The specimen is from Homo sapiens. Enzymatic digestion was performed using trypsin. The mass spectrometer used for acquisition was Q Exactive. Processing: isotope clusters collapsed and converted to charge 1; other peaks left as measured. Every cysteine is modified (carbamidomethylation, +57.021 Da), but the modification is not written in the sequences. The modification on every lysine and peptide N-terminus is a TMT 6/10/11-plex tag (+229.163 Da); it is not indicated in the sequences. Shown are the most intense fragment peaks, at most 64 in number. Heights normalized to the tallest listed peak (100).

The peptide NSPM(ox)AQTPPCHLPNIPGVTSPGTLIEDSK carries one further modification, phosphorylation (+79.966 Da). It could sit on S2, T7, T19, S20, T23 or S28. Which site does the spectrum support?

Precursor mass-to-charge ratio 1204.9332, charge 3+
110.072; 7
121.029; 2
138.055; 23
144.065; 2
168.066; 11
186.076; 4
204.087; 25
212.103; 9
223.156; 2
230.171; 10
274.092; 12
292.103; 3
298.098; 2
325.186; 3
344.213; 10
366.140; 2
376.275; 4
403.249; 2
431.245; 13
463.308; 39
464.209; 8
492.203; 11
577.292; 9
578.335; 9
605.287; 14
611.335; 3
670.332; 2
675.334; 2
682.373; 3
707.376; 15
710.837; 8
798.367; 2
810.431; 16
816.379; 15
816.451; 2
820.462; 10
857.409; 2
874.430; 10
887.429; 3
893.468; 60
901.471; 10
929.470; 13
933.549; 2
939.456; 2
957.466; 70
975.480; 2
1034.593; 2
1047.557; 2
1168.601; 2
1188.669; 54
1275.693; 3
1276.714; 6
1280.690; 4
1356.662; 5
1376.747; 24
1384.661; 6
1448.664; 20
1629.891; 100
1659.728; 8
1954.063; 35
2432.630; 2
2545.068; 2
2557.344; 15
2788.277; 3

The modification is assigned to T7: NSPM(ox)AQT(ph)PPCHLPNIPGVTSPGTLIEDSK. T7, not S2, is consistent with b2 at 431.245, b4 at 675.334 and b6 at 874.430. The signal assigned to y11 at 1376.747, y14 at 1629.891 and y17 at 1954.063 is compatible with T7 and not with T19. When tested against y11 at 1376.747, y14 at 1629.891 and y17 at 1954.063, the placement at T7 holds and the placement at S20 does not.

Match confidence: high, 99%
Fragment ions:
Imm-H 110.072
internal PN 212.103
cleaved tag 230.171
internal CH 298.098
internal LPN 325.186
b1 344.213
y1 376.275
a2 403.249
b2 431.245
y2 463.308
internal PPCH 492.203
y3 578.335
internal PPCHL 605.287
b4-64 611.335
b4 675.334
b5-64 682.373
y4 707.376
b6-64 810.431
y5 820.462
b6-17 857.409
b6 874.430
y6 933.549
b7-98 957.466
y7 1034.593
y9 1188.669
y10 1275.693
y11 1376.747
b11-98 1448.664
y14 1629.891
b12 1659.728
y17 1954.063